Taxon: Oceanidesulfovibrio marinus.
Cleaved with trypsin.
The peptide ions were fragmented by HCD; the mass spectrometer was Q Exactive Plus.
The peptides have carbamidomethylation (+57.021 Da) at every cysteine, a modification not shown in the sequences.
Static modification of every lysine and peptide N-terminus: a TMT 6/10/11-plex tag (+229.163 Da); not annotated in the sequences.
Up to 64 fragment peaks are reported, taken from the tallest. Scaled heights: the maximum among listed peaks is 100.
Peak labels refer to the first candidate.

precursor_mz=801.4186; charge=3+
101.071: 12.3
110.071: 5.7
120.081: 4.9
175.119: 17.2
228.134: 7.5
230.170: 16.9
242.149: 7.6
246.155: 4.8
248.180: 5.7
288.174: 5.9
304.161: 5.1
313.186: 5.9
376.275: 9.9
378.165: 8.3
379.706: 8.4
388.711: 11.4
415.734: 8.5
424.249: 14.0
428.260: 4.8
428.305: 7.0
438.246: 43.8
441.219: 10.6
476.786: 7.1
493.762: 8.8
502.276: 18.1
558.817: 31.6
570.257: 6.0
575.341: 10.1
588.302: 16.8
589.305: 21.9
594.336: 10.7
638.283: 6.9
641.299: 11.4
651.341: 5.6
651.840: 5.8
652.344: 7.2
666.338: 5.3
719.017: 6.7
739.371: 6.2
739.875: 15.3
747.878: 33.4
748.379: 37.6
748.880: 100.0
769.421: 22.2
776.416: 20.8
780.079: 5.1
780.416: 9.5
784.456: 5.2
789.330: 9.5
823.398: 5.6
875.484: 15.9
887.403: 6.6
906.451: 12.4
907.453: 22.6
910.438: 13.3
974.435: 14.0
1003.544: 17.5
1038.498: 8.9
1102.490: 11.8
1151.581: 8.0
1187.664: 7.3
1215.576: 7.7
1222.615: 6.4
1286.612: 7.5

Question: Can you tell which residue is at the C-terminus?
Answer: Arginine, symbol R.

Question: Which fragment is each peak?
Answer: {"y1 +R": 175.119, "y2 +E": 304.161, "y3 +H": 441.219, "y4 +E": 570.257, "y5 +A": 641.299, "y7 +M[+15.9949]V": 887.403, "y8 +S": 974.435, "y9 +Q": 1102.490, "y10 +L": 1215.576, "y11 +A": 1286.612, "b2 +VV": 428.305, "b3 +M[+15.9949]": 575.341, "b5 +SN": 776.416, "b6 +V": 875.484, "b7 +Q": 1003.544, "b9 +LA": 1187.664, "y8-CH4SO": 910.438, "y9-CH4SO": 1038.498, "y10-CH4SO": 1151.581, "y11-CH4SO": 1222.615, "precursor-CH4SO(3+)": 780.079, "internal QLA": 313.186, "immonium Q": 101.071, "immonium H": 110.071, "tag ion": 230.170, "precursor-CH4SO(3+) isotope": 780.416}

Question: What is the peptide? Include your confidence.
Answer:
1. VVM[+15.9949]SNVQLALQSM[+15.9949]VAEHER	confident

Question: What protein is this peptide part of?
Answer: Adenylosuccinate lyase (DQK91_02565, A0A6P1ZM09), residues 298 to 316.

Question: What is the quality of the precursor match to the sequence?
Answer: The theoretical m/z is 801.4172, which gives an error of +1.8 ppm.

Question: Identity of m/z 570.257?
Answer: The ion y4 accounts for m/z 570.257: the last 4 residues (EHER), charge 1+.

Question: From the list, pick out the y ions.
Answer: y1, y2, y3, y4, y5, y7, y8, y9, y10 and y11.